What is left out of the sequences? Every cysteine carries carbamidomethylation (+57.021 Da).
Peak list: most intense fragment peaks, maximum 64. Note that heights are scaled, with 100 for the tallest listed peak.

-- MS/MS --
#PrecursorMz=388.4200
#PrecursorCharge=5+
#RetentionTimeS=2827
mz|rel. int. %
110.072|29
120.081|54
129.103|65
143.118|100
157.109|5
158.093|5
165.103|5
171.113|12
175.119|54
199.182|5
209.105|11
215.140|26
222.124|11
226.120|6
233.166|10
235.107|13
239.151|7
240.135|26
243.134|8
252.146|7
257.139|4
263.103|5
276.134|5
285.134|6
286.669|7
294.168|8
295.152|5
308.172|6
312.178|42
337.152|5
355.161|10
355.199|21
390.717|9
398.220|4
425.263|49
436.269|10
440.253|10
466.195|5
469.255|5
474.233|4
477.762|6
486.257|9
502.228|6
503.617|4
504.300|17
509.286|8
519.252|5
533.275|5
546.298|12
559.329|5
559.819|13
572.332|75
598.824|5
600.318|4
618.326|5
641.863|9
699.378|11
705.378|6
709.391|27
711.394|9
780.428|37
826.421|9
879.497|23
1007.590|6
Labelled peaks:
mz,ion
175.119,y1
312.178,y2
425.263,y3
572.332,y4
286.669,y4 2+
709.391,y5
355.199,y5 2+
780.428,y6
390.717,y6 2+
879.497,y7
440.253,y7 2+
1007.590,y8
504.300,y8 2+
641.863,y10 2+
699.378,y11 2+
509.286,y12 3+
171.113,b2
157.109,y1-H2O
158.093,y1-NH3
294.168,y2-H2O
295.152,y2-NH3
559.819,y9-NH3 2+
143.118,a2
209.105,int. AH
215.140,int. LE-CO
235.107,int. DF-CO
243.134,int. LE
257.139,int. HF-CO
263.103,int. DF
276.134,int. FQ
285.134,int. HF
308.172,int. VAH
398.220,int. HFI
436.269,int. KVAH
469.255,int. AHFI
486.257,int. LEKD
110.072,H immonium
120.081,F immonium
Top hit: GLLEKDFQKVAHFIHR
Confidence: high, 99%
Modified residues: none
Elemental formula: C90H140N26O22
Error: +0.0 ppm
Matched intensity: 75%
Protein match: Serine hydroxymethyltransferase, cytosolic (SHMT1, P34896)
Protein positions: 412-427
Neutral mass: 1937.064 Da
Order taken from the database: G1-L2, L3-E4, F7-Q8

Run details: The sample derives from Homo sapiens. The digest was prepared with trypsin. Fragmentation | HCD.